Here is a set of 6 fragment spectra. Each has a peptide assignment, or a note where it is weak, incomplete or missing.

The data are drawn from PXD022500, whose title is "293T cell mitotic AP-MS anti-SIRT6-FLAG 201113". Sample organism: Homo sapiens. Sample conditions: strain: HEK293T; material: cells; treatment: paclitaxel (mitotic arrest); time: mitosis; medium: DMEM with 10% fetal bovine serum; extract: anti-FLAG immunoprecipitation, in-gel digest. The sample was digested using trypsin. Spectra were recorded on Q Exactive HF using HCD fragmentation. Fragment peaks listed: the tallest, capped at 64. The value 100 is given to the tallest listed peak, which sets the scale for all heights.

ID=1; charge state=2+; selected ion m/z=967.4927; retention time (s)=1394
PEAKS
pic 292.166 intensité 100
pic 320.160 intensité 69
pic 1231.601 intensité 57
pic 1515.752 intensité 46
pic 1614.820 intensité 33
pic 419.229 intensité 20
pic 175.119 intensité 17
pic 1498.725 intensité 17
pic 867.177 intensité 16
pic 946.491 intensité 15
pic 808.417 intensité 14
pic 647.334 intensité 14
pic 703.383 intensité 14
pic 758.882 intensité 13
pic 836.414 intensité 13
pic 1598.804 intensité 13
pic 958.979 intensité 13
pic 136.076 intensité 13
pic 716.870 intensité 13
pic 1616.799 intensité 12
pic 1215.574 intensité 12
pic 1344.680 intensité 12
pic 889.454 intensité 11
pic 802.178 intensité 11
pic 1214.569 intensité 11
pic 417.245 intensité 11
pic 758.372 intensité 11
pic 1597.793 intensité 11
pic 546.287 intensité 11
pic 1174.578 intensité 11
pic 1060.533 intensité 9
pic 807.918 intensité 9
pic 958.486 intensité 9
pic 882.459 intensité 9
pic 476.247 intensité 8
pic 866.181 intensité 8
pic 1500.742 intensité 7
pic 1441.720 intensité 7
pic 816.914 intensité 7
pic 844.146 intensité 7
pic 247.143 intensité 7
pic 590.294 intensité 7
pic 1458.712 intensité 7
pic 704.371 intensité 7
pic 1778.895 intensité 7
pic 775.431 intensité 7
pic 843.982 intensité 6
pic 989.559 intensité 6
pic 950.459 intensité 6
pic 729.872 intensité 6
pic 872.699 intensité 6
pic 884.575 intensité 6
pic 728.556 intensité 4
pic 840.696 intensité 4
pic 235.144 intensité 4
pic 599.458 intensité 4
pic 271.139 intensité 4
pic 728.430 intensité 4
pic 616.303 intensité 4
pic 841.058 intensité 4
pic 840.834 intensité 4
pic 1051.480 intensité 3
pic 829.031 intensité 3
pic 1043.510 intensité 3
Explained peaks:
175.119 → y1
417.245 → y3
546.287 → y4
647.334 → y5
775.431 → y6
946.491 → y8
1060.533 → y9
1174.578 → y10
1231.601 → y11
616.303 → y11²⁺
1344.680 → y12
1458.712 → y13
729.872 → y13²⁺
1515.752 → y14
758.372 → y14²⁺
1614.820 → y15
807.918 → y15²⁺
889.454 → y16²⁺
320.160 → b2
419.229 → b3
476.247 → b4
590.294 → b5
703.383 → b6
1043.510 → y9-NH3
1214.569 → y11-NH3
1441.720 → y13-NH3
1498.725 → y14-NH3
1597.793 → y15-NH3
292.166 → a2
958.486 → precursor-H2O²⁺
958.979 → precursor-NH3²⁺
271.139 → int VGN
136.076 → imm(Y)
808.417 → y15²⁺+i
1215.574 → y11-NH3+i
1598.804 → y15-NH3+i
Putative IDs: {"(+57.02)-VYVGNLGNNGNKTELER": "90%"}

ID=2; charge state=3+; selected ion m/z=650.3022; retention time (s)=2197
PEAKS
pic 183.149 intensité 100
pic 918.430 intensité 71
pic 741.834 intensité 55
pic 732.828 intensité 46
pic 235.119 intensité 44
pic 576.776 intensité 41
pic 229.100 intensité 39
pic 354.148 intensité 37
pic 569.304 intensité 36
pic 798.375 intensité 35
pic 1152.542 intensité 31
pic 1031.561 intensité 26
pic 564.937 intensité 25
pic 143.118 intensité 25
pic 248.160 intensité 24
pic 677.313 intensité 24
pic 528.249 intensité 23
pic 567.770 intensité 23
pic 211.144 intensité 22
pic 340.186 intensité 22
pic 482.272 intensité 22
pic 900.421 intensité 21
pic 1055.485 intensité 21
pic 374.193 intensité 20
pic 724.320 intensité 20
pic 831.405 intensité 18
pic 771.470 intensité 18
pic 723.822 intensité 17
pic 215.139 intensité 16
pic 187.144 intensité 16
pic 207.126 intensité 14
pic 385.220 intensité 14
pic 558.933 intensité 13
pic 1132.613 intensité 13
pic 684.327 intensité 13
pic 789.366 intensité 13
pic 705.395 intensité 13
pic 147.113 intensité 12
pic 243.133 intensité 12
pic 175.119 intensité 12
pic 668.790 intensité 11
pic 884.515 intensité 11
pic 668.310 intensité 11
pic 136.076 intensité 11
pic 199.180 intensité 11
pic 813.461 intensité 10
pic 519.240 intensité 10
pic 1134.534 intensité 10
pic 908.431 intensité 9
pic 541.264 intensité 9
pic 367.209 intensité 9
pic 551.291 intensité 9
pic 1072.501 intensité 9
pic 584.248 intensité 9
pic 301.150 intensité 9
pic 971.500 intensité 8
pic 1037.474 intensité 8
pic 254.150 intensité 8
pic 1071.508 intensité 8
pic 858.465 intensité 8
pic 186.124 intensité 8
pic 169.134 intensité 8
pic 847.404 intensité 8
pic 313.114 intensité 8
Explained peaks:
147.113 → y1
248.160 → y2
385.220 → y3
482.272 → y4
569.304 → y5
684.327 → y6
831.405 → y7
918.430 → y8
1055.485 → y9
528.249 → y9²⁺
1152.542 → y10
576.776 → y10²⁺
677.313 → y12²⁺
741.834 → y13²⁺
798.375 → y14²⁺
564.937 → y15³⁺
354.148 → b3
367.209 → y3-H2O
551.291 → y5-H2O
900.421 → y8-H2O
1037.474 → y9-H2O
519.240 → y9-H2O²⁺
1134.534 → y10-H2O
567.770 → y10-H2O²⁺
668.310 → y12-H2O²⁺
732.828 → y13-H2O²⁺
789.366 → y14-H2O²⁺
229.100 → a2
183.149 → int LP-CO
211.144 → int LP
215.139 → int IE-CO
235.119 → int PH
243.133 → int IE
340.186 → int PIE
541.264 → int PIESN
584.248 → int PHSFD
Putative IDs: {"C(+39.99)LPIESNPHSFDSPHTK": "70%"}

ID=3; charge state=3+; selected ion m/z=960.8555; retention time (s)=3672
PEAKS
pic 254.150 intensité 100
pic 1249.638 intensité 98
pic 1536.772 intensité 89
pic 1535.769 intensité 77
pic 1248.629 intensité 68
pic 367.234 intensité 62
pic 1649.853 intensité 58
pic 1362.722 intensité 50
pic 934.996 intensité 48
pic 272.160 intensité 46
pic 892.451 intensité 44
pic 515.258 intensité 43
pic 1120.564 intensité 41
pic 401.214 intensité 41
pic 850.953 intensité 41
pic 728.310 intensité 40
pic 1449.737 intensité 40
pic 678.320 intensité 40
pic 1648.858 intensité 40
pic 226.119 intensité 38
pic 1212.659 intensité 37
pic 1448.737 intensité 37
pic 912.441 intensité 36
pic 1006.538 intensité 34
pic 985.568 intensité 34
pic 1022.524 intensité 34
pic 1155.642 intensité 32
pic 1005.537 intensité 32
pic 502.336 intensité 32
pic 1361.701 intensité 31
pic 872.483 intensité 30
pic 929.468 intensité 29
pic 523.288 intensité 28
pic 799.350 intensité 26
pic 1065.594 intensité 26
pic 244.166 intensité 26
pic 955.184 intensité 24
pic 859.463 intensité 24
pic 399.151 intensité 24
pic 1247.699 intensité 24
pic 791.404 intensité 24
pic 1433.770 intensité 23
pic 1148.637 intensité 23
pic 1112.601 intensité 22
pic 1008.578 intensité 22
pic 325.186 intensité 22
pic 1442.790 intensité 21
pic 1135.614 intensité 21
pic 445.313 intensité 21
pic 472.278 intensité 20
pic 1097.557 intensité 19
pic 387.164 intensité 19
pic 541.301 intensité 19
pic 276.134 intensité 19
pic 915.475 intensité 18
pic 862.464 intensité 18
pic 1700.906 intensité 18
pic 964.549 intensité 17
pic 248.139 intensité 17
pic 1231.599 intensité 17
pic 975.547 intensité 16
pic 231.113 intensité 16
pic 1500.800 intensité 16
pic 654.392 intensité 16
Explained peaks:
445.313 → y4
1008.578 → y9
1155.642 → y10
1442.790 → y13
276.134 → b2
929.468 → b8
272.160 → y5-NH3²⁺
387.164 → b3-NH3
728.310 → b6-NH3
799.350 → b7-NH3
912.441 → b8-NH3
1097.557 → b9-NH3
1022.524 → b18-NH3²⁺
248.139 → a2
955.184 → precursor-NH3³⁺
Putative IDs: {"QFQFGHALK(+57.02)PQVSSIFTSFLDGLKK": "20%", "QFQFGHALKPQVSSIFTSFLDGLK(+57.02)K": "15%"}
The peaks do not settle the modification site.

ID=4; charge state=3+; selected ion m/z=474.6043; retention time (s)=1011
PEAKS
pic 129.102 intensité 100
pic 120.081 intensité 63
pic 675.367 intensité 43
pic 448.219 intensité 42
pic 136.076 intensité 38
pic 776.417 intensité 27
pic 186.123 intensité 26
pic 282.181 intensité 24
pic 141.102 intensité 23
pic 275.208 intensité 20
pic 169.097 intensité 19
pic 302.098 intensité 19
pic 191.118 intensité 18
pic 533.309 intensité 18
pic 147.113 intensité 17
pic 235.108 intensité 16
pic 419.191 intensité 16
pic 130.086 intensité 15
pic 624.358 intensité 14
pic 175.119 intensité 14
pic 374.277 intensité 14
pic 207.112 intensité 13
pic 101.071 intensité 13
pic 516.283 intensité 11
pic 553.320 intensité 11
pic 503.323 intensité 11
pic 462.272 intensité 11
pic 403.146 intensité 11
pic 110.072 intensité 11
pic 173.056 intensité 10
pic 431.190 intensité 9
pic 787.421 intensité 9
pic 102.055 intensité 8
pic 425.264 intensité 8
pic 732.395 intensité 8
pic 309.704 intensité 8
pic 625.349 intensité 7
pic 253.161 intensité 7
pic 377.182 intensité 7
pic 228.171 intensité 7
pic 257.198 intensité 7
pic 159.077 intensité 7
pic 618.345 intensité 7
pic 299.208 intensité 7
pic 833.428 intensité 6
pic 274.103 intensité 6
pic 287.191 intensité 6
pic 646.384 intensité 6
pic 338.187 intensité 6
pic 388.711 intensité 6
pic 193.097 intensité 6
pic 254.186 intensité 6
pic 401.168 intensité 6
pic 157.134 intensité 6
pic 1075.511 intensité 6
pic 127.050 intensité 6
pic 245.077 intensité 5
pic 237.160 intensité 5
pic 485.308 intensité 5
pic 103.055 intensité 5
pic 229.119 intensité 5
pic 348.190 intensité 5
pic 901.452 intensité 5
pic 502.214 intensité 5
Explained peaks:
147.113 → y1
275.208 → y2
374.277 → y3
503.323 → y4
618.345 → y5
675.367 → y6
338.187 → y6²⁺
776.417 → y7
388.711 → y7²⁺
299.208 → b2
462.272 → b3
533.309 → b4
129.102 → y1-H2O
130.086 → y1-NH3
257.198 → y2-H2O
485.308 → y4-H2O
282.181 → b2-NH3
141.102 → b2-H2O²⁺
516.283 → b4-NH3
274.103 → int TGD
302.098 → int GDE
348.190 → int YAL
401.168 → int GDEV
403.146 → int TGDE
102.055 → imm(E)
136.076 → imm(Y)
Putative IDs: {"(+57.02)-LKYALTGDEVKK": "45%", "LK(+57.02)YALTGDEVKK": "25%"}
The peaks do not settle the modification site.

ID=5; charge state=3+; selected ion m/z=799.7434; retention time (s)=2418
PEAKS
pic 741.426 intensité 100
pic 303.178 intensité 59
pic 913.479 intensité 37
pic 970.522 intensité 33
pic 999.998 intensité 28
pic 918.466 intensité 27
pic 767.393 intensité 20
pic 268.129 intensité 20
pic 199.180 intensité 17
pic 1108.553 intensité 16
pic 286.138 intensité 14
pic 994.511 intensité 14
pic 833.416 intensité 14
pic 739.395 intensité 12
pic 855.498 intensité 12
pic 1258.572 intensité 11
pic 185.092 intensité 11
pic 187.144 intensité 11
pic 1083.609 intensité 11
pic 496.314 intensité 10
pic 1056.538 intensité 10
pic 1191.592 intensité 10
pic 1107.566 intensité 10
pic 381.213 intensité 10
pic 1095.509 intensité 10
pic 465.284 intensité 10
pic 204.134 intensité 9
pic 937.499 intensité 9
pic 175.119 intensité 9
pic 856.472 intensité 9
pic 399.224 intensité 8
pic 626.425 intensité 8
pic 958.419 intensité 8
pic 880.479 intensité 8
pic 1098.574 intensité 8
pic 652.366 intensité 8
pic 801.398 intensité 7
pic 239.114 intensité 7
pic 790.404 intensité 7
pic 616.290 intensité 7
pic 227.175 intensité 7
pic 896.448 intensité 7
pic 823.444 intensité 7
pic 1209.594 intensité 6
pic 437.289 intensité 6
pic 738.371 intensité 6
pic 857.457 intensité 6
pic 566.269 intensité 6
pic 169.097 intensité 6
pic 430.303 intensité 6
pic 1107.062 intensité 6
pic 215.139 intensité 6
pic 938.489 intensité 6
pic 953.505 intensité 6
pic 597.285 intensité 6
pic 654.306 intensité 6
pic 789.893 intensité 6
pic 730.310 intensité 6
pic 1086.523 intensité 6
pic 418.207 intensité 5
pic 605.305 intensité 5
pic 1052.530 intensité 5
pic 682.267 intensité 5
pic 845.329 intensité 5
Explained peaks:
175.119 → y1
303.178 → y2
418.207 → y3
741.426 → y6
913.479 → y8
789.893 → y13²⁺
833.416 → y14²⁺
918.466 → y16²⁺
999.998 → y17²⁺
1056.538 → y18²⁺
1107.062 → y19²⁺
185.092 → b2
286.138 → b3
399.224 → b4
896.448 → y8-NH3
268.129 → b3-H2O
381.213 → b4-H2O
187.144 → int TL-CO
199.180 → int LL-CO
215.139 → int TL
227.175 → int LL
1107.566 → y19²⁺+i
Putative IDs: {"SPTLYGISHDDLK(+57.02)GDPLLDQR": "50%", "SPTLYGISH(+57.02)DDLKGDPLLDQR": "15%", "SPTLYGISHD(+57.02)DLKGDPLLDQR": "5%", "SPTLYGISHDD(+57.02)LKGDPLLDQR": "5%"}
The peaks do not settle the modification site.

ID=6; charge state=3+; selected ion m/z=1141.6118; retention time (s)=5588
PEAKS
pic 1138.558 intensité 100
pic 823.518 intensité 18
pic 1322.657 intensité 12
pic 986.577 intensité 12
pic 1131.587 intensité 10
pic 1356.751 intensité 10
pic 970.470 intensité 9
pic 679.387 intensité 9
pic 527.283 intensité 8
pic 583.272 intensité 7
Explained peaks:
527.283 → y5
970.470 → y9
1138.558 → y11
1322.657 → y13
823.518 → b8
986.577 → b9
1356.751 → b12
Putative IDs: {"RAAQVALLYLQELAEELSTALPAPVSC(+57.02)PEGPK with an M+1 precursor": "60%"}